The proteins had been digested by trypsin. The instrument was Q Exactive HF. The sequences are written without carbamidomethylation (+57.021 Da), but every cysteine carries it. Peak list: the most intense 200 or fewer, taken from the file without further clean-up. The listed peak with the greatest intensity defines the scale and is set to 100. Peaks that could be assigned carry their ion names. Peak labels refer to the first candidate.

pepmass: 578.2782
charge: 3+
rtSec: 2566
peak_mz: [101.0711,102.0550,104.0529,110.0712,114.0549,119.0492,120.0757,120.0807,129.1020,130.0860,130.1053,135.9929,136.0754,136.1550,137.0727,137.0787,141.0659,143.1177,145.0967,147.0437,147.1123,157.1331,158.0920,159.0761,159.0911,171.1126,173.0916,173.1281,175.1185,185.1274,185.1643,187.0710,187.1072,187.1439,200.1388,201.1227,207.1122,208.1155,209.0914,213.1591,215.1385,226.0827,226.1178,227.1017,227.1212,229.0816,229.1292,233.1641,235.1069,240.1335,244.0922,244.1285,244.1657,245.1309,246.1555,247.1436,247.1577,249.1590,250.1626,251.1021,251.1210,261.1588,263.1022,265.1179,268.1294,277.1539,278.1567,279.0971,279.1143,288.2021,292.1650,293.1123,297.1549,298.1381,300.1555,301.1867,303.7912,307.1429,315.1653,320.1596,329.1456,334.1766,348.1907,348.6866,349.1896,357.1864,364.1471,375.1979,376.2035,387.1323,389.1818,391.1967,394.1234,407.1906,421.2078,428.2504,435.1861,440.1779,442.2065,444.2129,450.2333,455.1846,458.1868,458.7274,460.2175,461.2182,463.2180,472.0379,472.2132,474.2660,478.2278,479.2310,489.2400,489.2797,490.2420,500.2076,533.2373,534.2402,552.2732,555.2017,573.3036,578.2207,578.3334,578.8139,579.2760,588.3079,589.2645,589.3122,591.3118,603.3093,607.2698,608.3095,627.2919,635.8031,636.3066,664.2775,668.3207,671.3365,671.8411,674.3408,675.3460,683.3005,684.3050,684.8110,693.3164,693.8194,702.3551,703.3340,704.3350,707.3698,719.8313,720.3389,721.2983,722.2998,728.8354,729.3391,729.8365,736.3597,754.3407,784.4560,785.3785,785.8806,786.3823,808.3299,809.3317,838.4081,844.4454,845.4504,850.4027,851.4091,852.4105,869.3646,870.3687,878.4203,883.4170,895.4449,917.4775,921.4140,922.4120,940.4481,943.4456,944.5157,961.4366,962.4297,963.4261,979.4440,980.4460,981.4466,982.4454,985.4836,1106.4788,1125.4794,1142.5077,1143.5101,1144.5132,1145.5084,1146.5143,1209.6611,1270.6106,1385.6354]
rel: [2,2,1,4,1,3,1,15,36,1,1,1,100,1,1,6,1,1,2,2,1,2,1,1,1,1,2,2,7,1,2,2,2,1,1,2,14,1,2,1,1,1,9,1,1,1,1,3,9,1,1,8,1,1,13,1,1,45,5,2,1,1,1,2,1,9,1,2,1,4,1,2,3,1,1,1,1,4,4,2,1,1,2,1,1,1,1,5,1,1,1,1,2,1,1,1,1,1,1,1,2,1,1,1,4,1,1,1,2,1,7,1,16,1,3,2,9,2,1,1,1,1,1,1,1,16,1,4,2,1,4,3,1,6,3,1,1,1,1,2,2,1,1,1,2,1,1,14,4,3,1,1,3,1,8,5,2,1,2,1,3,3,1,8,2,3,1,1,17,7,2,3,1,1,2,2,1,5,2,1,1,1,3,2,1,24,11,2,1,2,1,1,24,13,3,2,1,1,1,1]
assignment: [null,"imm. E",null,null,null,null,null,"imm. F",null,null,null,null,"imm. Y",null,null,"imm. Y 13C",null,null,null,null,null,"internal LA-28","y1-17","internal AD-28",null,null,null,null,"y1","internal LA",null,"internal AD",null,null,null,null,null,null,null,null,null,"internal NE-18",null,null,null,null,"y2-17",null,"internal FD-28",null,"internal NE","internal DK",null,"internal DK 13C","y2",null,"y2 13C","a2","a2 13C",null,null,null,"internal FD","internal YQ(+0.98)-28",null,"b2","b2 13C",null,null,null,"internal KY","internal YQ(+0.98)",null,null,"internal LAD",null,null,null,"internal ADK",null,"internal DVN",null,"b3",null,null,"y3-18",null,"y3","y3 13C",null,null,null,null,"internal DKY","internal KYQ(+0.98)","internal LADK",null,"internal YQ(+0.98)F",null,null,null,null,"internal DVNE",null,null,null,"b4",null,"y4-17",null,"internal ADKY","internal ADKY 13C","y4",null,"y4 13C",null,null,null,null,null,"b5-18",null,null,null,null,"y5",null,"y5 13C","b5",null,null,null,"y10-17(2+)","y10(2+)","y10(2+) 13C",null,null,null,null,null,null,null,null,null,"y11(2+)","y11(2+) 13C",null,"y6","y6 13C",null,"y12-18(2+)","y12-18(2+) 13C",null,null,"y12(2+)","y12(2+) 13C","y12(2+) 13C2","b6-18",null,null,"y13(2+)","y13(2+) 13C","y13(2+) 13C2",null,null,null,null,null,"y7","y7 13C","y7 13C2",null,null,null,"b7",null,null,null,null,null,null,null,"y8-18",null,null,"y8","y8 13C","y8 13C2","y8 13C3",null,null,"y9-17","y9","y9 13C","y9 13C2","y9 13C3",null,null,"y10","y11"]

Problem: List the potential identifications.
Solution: YLADKYQ(+0.98)FDVNEAR [99%]

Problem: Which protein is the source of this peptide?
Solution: Translation elongation factor 2-like (LOC116294198, A0A6P8HY58, Actinia tenebrosa), residues 617 to 630.